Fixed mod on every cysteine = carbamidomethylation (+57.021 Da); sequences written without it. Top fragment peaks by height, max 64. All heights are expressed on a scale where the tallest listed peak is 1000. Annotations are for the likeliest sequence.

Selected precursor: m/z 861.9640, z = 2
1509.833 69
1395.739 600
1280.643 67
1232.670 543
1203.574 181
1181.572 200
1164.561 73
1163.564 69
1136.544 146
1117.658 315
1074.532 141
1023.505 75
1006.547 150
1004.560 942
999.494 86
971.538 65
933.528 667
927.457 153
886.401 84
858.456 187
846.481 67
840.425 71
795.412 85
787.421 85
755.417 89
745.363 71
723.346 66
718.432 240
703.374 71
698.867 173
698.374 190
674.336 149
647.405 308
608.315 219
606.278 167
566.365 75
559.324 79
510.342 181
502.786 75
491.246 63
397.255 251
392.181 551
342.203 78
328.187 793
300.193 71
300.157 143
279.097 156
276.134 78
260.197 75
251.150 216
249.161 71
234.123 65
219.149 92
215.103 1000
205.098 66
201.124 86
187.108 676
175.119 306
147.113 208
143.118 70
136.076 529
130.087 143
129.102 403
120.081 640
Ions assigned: 147.113 is y1 +K, 260.197 is y2 +L, 397.255 is y3 +H, 510.342 is y4 +L, 647.405 is y5 +H, 718.432 is y6 +A, 846.481 is y7 +Q, 933.528 is y8 +S, 1004.560 is y9 +A, 502.786 is y9 2+, 1117.658 is y10 +I, 559.324 is y10 2+, 1232.670 is y11 +D, 1395.739 is y12 +Y, 698.374 is y12 2+, 215.103 is b2 +DV, 328.187 is b3 +I, 491.246 is b4 +Y, 606.278 is b5 +D, 129.102 is y1-H2O, 130.087 is y1-NH3, 187.108 is a2, 300.193 is a3, 251.150 is HL internal, 279.097 is YD internal, 300.157 is DIA internal, 392.181 is IYD internal, 136.076 is imm. Y
Best match: DVIYDIASQAHLHLK, very strong
Mods: none
Formula: C78H123N21O23
Calculated mass: 1721.9101 Da
Precursor error: +2.0 ppm
Matched intensity: 68%
Cleavages seen: 13 of 14
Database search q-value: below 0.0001
Protein match: NADH dehydrogenase (ubiquinone) complex I, assembly factor 6 (NDUFAF6, Q330K2)
Position in protein: 257-271

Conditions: The origin of the sample is Homo sapiens. Experimental condition: strain: HEK293T; material: cells; treatment: paclitaxel (mitotic arrest); time: mitosis; medium: DMEM with 10% fetal bovine serum; extract: anti-FLAG immunoprecipitation, in-gel digest. Digestion was done with trypsin. These are HCD spectra acquired on Q Exactive HF.